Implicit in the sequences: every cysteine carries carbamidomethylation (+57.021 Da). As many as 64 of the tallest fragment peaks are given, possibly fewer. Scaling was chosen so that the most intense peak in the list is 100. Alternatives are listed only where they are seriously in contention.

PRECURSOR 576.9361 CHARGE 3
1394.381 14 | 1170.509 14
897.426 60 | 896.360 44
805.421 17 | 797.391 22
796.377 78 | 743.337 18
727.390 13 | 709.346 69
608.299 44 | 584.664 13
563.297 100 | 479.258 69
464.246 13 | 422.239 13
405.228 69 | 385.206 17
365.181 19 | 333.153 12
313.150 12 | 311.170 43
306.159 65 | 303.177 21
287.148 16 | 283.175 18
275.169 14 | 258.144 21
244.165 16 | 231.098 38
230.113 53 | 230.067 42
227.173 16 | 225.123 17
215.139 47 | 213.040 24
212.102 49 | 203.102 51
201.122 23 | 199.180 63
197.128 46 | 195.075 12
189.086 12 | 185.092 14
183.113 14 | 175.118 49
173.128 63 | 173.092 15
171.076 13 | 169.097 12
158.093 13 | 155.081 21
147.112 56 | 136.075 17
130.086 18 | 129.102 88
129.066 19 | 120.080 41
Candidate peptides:
- GATVTEGSETSTEGFQK (high)
Mods: none | Chemical formula: C71H113N19O31 | Monoisotopic mass: 1727.7850 Da | Explained intensity: 40% | Bond coverage: 11 of 16 | Neutral mass: 1727.786 Da | Stretches of unproven order: G1-A2, V4-E6, G7-E9
Fragment assignments:
1394.381 14 <?> | 1170.509 14 <y(11)>
897.426 60 <y(8)> | 896.360 44 <?>
805.421 17 <?> | 797.391 22 <?>
796.377 78 <y(7)> | 743.337 18 <?>
727.390 13 <?> | 709.346 69 <y(6)>
608.299 44 <y(5)> | 584.664 13 <?>
563.297 100 <?> | 479.258 69 <y(4)>
464.246 13 <?> | 422.239 13 <y(3)>
405.228 69 <?> | 385.206 17 <?>
365.181 19 <?> | 333.153 12 <internal GFQ>
313.150 12 <?> | 311.170 43 <b(4)-H2O>
306.159 65 <?> | 303.177 21 <?>
287.148 16 <?> | 283.175 18 <?>
275.169 14 <y(2)> | 258.144 21 <y(2)-NH3>
244.165 16 <?> | 231.098 38 <?>
230.113 53 <b(3)> | 230.067 42 <?>
227.173 16 <?> | 225.123 17 <?>
215.139 47 <?> | 213.040 24 <?>
212.102 49 <b(3)-H2O> | 203.102 51 <?>
201.122 23 <?> | 199.180 63 <?>
197.128 46 <?> | 195.075 12 <?>
189.086 12 <?> | 185.092 14 <?>
183.113 14 <?> | 175.118 49 <?>
173.128 63 <?> | 173.092 15 <?>
171.076 13 <?> | 169.097 12 <?>
158.093 13 <?> | 155.081 21 <?>
147.112 56 <y(1)> | 136.075 17 <?>
130.086 18 <y(1)-NH3> | 129.102 88 <y(1)-H2O>
129.066 19 <b(2)> | 120.080 41 <immonium F>

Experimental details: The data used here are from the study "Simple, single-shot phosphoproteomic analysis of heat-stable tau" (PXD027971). Species in the dataset: Macaca mulatta and Rattus norvegicus. Recorded for this sample: material: dorsolateral prefrontal cortex; time: 19.5 years of age; age group: aged, low tau phosphorylation; extract: heat-stable fraction, total lysate (unenriched). Protease used: trypsin. Data were collected on Q Exactive.